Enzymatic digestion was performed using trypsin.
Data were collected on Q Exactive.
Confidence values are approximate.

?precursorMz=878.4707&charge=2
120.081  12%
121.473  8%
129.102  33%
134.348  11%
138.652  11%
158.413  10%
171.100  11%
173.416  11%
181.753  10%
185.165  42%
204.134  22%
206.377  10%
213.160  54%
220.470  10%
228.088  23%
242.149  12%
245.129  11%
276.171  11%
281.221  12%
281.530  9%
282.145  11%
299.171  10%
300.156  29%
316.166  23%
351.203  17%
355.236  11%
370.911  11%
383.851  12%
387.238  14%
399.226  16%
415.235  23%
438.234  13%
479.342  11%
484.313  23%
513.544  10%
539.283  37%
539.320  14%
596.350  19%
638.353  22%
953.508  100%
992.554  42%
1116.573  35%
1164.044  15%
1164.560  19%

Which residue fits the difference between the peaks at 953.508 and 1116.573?
The residue matching the gap of 163.065 is tyrosine (Y), residue mass 163.063.

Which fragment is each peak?
- imm(F), 120.081
- y1-H2O, 129.102
- a2, 185.165
- y2, 204.134
- b2, 213.160
- LQ internal, 242.149
- PF internal, 245.129
- LEG-H2O internal, 282.145
- GLQ internal, 299.171
- LEG internal, 300.156
- PFA internal, 316.166
- y3, 351.203
- b4, 399.226
- PFAV internal, 415.235
- y4, 438.234
- y5, 539.283
- y6, 638.353
- y9, 953.508
- y10, 1116.573

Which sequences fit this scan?
VLEGLQYPFAVTSFGK (99%)

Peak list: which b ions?
b2 and b4.